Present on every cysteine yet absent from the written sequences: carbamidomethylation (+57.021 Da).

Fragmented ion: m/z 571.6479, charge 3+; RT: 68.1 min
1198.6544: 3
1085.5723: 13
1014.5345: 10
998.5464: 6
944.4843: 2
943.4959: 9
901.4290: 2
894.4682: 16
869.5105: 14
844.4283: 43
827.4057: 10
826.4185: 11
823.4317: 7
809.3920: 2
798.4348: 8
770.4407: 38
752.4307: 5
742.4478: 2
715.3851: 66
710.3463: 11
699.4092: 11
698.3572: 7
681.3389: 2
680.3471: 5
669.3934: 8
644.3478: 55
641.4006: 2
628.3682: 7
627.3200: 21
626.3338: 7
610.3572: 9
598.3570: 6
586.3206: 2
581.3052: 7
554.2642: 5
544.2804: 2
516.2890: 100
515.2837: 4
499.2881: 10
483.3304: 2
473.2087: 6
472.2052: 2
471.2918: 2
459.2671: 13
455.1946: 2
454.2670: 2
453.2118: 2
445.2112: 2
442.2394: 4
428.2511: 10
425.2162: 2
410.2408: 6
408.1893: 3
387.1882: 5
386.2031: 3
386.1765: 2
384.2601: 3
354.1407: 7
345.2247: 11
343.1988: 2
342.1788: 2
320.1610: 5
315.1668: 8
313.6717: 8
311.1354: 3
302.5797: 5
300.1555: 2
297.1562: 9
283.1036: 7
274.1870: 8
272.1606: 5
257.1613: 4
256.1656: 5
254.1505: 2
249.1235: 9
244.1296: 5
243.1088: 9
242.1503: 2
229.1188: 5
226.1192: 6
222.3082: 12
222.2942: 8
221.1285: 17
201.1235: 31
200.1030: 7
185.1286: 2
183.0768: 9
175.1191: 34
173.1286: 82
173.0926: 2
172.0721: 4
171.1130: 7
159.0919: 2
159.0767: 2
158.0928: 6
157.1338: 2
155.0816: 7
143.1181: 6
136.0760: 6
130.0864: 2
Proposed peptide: SLADKLAAVEAQGNAVR (99%)
Formula: C72H125N23O25
Theoretical neutral mass: 1711.9217 Da
Mass error: +0.1 ppm
Matched intensity: 73%
Bond coverage: 15 of 16
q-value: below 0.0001
Protein: glycine--tRNA ligase (KK1_019705, A0A151TDH7)
Residues: 46-62
Organism: Cajanus cajan
Neutral mass: 1711.922 Da
Interpreted peaks: 516.2890 = y5, 173.1286 = a2, 715.3851 = y7, 644.3478 = y6, 844.4283 = y8, 770.4407 = b8, 175.1191 = y1, 201.1235 = b2, 627.3200 = y6-NH3, 869.5105 = b9, 1085.5723 = y11, 459.2671 = y4, 345.2247 = y3, 826.4185 = y8-H2O, 699.4092 = b7, 827.4057 = y8-NH3, 428.2511 = int(LADK), 1014.5345 = y10, 243.1088 = int(GNA), 943.4959 = y9, 610.3572 = b6-H2O, 274.1870 = y2, 315.1668 = int(ADK), 200.1030 = int(AQ), 171.1130 = int(AV), 698.3572 = y7-NH3, 628.3682 = b6, 143.1181 = int(AV-CO), 998.5464 = b10, 158.0928 = y1-NH3, 229.1188 = int(VE), 272.1606 = b3, 244.1296 = int(DK), 387.1882 = b4, 752.4307 = b8-H2O, 256.1656 = int(LAA), 257.1613 = y2-NH3, 442.2394 = y4-NH3, 172.0721 = int(GN), 515.2837 = b5, 384.2601 = int(KLAA), 1198.6544 = y12, 157.1338 = int(LA-CO), 300.1555 = int(LAD), 742.4478 = a8, 254.1505 = b3-H2O, 242.1503 = int(AAV), 185.1286 = int(LA), 342.1788 = int(GNAV)

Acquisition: Organism(s): Cajanus cajan. Sample details: material: leaf. Digestion protease: trypsin. Spectra were acquired on Q Exactive HF.